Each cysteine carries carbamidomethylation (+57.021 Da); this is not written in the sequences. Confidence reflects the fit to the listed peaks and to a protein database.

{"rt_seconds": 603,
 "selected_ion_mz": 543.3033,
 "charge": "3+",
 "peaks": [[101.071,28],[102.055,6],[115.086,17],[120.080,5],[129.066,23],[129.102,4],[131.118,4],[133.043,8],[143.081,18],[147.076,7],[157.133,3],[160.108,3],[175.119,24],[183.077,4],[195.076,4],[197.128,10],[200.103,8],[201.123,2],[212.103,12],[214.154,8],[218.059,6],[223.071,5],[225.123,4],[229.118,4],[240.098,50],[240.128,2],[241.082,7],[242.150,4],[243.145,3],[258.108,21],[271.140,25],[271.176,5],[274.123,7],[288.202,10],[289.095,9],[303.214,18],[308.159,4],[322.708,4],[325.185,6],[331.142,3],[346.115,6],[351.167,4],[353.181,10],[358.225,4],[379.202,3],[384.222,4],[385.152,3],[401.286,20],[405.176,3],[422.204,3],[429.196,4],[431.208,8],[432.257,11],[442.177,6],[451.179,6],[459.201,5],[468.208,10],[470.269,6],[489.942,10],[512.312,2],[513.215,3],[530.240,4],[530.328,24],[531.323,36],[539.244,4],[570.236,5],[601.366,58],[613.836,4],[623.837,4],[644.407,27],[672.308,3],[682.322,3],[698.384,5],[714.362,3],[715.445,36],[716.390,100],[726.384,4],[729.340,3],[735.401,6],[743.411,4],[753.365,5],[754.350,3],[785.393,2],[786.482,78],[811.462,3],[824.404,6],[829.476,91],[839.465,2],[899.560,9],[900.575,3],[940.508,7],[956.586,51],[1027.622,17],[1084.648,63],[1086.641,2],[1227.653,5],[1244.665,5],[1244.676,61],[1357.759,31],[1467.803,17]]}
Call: AAQLCGAGLAAIVEKR (near certain)
Modifications: only the fixed ones | Precursor error: +0.3 ppm | Intensity explained: 53% | Cleavages seen: 14 of 15 | Measured neutral mass: 1626.888 Da
Ions assigned: [(175.119, "y_1"), (303.214, "y_2"), (432.257, "y_3"), (531.323, "y_4"), (644.407, "y_5"), (322.708, "y_5(2+)"), (715.445, "y_6"), (358.225, "y_6(2+)"), (786.482, "y_7"), (899.560, "y_8"), (956.586, "y_9"), (1027.622, "y_10"), (1084.648, "y_11"), (1244.676, "y_12"), (1357.759, "y_13"), (743.411, "y_14(2+)"), (143.081, "b_2"), (271.140, "b_3"), (384.222, "b_4"), (672.308, "b_7"), (729.340, "b_8"), (1227.653, "y_12-NH3"), (613.836, "y_12-H2O(2+)"), (1467.803, "y_14-H2O"), (824.404, "b_9-H2O"), (115.086, "a_2"), (243.145, "a_3"), (129.066, "GA internal"), (200.103, "AQ internal"), (201.123, "VE-CO internal"), (214.154, "QL-CO internal"), (218.059, "CG internal"), (229.118, "VE internal"), (242.150, "QL internal"), (274.123, "LC internal"), (289.095, "CGA internal"), (331.142, "LCG internal"), (346.115, "CGAG internal"), (459.201, "QLCG internal"), (101.071, "immonium Q"), (102.055, "immonium E"), (133.043, "immonium C(cam)")]

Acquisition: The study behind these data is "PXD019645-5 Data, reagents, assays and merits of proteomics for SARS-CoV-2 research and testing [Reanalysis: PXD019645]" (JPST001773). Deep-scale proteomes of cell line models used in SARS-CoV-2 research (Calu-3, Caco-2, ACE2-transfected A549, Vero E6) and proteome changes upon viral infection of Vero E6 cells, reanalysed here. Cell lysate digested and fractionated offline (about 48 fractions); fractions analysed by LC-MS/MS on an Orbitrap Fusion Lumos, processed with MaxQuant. The enzyme used for digestion was trypsin. The instrument was Orbitrap Fusion Lumos.